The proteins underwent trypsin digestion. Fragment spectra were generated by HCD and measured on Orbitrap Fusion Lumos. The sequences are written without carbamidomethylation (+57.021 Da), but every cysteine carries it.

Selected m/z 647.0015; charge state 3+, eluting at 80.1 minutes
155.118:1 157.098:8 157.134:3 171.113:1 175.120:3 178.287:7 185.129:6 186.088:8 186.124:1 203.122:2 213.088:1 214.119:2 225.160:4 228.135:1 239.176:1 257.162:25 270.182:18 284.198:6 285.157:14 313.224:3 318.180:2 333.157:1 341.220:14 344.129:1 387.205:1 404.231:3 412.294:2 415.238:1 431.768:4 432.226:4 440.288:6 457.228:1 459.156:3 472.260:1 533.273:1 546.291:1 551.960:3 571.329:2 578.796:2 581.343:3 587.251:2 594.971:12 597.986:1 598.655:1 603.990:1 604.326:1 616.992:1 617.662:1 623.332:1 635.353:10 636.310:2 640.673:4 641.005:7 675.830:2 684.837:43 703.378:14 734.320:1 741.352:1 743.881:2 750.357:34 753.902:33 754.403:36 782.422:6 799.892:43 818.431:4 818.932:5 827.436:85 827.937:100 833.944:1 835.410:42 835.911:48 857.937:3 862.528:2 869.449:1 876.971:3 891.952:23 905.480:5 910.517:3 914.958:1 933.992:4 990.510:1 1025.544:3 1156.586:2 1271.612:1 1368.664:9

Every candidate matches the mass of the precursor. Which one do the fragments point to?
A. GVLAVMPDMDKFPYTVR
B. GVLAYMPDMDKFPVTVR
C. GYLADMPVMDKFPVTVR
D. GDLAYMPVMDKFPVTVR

Answer: A

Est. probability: 0.99
Assigned peaks: b2 at 157.098; y1 at 175.120; y2-17 at 257.162; b3 at 270.182; internal VLA at 284.198; a4 at 313.224; y5^2 at 318.180; b4 at 341.220; internal MPD at 344.129; a5 at 412.294; internal LAVM at 415.238; b5 at 440.288; internal PDMD at 459.156; b6 at 571.329; y9^2 at 578.796; internal PDMDK at 587.251; y15^3 at 594.971; y5 at 635.353; y10^2 at 636.310; y11-18^2 at 675.830; y11^2 at 684.837; internal PDMDKF at 734.320; y12-18^2 at 741.352; y12^2 at 750.357; y6 at 782.422; y13^2 at 799.892; y14^2 at 835.410; y14^2+i at 835.911; y15^2 at 891.952; y7 at 910.517; y8 at 1025.544; y9 at 1156.586; y10 at 1271.612; y11 at 1368.664
Another precursor seems to contribute: AGGVFTDEAIDAYIALRR (3+, m/z 646.68): b3 at 186.088; b4 at 285.157; b5 at 432.226; b6 at 533.273; y7 at 862.528